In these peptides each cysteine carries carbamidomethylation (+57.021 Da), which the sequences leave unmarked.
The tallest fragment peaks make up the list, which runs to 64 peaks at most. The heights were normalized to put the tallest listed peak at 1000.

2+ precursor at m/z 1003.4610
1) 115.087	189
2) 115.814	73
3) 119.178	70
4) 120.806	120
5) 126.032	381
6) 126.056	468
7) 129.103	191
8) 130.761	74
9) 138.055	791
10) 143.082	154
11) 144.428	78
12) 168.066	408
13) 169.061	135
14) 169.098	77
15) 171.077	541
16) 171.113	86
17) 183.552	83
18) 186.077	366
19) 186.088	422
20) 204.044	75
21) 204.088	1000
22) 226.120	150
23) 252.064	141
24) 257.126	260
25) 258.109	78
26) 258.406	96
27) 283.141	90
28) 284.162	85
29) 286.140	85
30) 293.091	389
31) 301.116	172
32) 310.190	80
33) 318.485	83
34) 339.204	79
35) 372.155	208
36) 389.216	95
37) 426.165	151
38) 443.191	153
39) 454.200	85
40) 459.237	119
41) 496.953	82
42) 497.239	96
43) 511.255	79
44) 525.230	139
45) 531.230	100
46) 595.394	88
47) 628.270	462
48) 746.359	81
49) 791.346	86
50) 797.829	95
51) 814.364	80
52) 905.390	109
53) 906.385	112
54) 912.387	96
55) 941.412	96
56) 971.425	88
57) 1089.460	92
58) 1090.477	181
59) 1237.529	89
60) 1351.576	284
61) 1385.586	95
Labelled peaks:
y3 +QNK	389.216
y6 +NCQ	791.346
y7 +N	905.390
y9 +NA	1090.477
y10 +F	1237.529
y11 +N	1351.576
b2 +AA	143.082
b3 +N	257.126
b5 +AD	443.191
y1-H2O	129.103
b5-NH3	426.165
b6-NH3	525.230
a2	115.087
y7 iso1	906.385
Peptide: AANADVLNFNANNCQQNK (0.99)
Calculated monoisotopic mass: 2004.9072 Da; Intensity explained: 20%; Cleavages seen: 9 of 17; Measured neutral mass: 2004.907 Da; Residues the ladder does not order: A4-D5, V6-L7, N10-A11, N13-Q15, Q16-K18

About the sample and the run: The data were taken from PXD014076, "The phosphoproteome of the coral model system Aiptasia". The sample is from Exaiptasia diaphana. Sample conditions: material: whole anemones; extract: TiO2 phosphopeptide enrichment after high pH fractionation. The proteins had been digested by trypsin. Multiply charged fragments may be listed at their singly charged m/z, since the data were charge-deconvoluted.